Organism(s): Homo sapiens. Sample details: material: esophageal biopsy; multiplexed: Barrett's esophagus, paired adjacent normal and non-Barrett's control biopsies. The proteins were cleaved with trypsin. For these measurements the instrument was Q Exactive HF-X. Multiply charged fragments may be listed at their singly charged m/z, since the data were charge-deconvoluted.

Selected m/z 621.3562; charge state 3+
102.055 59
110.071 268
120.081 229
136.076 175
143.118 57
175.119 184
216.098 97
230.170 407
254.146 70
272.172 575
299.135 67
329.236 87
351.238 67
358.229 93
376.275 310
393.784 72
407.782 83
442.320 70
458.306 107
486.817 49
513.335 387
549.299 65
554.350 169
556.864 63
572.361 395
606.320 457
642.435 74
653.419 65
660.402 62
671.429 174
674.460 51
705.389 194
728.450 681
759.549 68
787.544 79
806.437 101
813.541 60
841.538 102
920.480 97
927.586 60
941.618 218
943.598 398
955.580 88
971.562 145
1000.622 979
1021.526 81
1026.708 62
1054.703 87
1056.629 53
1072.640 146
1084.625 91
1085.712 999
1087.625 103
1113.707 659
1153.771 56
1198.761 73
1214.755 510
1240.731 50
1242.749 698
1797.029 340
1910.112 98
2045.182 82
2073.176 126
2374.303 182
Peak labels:
- 175.12: y1
- 230.17: cleaved tag
- 358.23: b2
- 549.30: y5
- 554.35: b4-H2O
- 572.36: b4
- 606.32: y6
- 653.42: b5-H2O
- 671.43: b5
- 705.39: y7
- 728.45: b6
- 806.44: y8
- 813.54: a7
- 841.54: b7
- 920.48: y9
- 1021.53: y10
- 1056.63: b9
Sequence: (+229.16)-GALTVGITNTVGSSISR [99%]
Mods: a TMT 6/10/11-plex tag on the N-terminus; Elemental formula: C76[13C]4H141N22[15N]O27; Monoisotopic mass: 1861.0472 Da; Precursor error: -0.2 ppm; Explained intensity: 26%; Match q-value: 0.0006; Species: Homo sapiens; Precursor neutral mass: 1861.047 Da; Residues the ladder does not order: G1-A2, L3-T4, S13-S16